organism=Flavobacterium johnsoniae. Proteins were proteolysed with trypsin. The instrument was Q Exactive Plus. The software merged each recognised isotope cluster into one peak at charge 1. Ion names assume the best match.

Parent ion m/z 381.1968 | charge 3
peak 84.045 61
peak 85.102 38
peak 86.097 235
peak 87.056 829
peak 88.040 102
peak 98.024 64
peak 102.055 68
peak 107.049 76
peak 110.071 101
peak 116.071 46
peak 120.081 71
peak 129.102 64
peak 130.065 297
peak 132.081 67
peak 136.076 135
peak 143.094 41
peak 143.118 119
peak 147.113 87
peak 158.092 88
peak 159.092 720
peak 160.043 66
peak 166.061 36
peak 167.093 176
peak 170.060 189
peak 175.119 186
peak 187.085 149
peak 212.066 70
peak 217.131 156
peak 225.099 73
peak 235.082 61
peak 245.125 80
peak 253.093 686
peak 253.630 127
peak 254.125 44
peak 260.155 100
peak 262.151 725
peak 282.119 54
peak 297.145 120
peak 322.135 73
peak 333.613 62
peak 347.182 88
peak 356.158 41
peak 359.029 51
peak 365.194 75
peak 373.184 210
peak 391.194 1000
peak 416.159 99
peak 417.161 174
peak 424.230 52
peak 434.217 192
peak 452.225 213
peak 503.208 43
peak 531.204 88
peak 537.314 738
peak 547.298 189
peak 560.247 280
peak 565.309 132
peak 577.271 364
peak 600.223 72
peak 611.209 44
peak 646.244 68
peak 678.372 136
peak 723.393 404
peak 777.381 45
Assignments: 175.119 [y1 +R], 262.151 [y2 +S], 391.194 [y3 +E], 577.271 [y4 +W], 777.381 [y6 +SL], 365.194 [b3 +[Carbamidomethyl]-GIH], 452.225 [b4 +S], 565.309 [b5 +L], 158.092 [y1-NH3], 245.125 [y2-NH3], 373.184 [y3-H2O], 560.247 [y4-NH3], 347.182 [b3-H2O], 434.217 [b4-H2O], 547.298 [b5-H2O], 87.056 [a1], 424.230 [a4], 537.314 [a5], 225.099 [internal-HS], 84.045 [imm E-H2O], 86.097 [imm L/I], 102.055 [imm E], 110.071 [imm H], 159.092 [imm W]
Top hit: [Carbamidomethyl]-GIHSLWESR
Confidence: 0.35
Also possible: GIH[Carbamidomethyl]SLWESR (prob. 0.35)